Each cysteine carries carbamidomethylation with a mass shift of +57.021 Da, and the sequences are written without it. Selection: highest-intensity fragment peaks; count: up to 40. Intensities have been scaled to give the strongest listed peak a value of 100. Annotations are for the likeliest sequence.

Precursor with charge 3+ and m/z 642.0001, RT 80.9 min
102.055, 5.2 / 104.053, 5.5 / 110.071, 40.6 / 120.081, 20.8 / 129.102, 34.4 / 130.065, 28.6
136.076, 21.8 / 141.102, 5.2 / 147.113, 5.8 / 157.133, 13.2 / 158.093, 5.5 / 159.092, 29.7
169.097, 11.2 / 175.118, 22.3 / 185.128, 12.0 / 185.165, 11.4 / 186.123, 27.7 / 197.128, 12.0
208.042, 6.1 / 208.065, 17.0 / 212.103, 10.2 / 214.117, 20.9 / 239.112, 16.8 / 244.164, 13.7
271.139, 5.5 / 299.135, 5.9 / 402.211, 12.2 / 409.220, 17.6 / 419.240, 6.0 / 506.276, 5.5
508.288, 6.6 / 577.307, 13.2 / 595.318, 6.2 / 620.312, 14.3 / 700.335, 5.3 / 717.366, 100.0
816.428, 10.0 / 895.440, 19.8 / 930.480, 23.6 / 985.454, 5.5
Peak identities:
| m/z | ion |
|---|---|
| 110.07 | H immonium |
| 120.08 | F immonium |
| 158.09 | y1-NH3+ |
| 159.09 | W immonium |
| 175.12 | y1+ |
| 186.12 | internal-VN-CO |
| 197.13 | internal-VP |
| 212.10 | internal-PN |
| 214.12 | internal-VN |
| 239.11 | b2+ |
| 271.14 | internal-GVN |
| 299.14 | internal-PNS |
| 402.21 | y3-NH3+ |
| 409.22 | b4+ |
| 419.24 | y3+ |
| 506.28 | y4+ |
| 508.29 | b5+ |
| 577.31 | b6-H2O+ |
| 595.32 | b6+ |
| 620.31 | y5+ |
| 700.34 | y6-NH3+ |
| 717.37 | y6+ |
| 816.43 | y7+ |
| 895.44 | b9+ |
| 930.48 | y8+ |
Candidate: HTAVVSWGGVNVPNSPFR - 0.99
Calculated monoisotopic mass: 1922.9751 Da
Precursor mass error: +1.7 ppm
Bonds covered: 12 of 17
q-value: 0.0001
Protein: Calponin-homology (CH) domain-containing protein (FLNA, A0ABI7VSR4)
Taxon: Felis catus
Residues the ladder does not order: H1-T2, A3-V4, W7-G9, P16-F17

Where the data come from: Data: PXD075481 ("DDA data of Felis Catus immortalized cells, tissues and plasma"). Sample: Felis catus. The sample: material: brain tissue; health: healthy. The digestion used trypsin. Instrument = Q Exactive HF; fragmentation = HCD.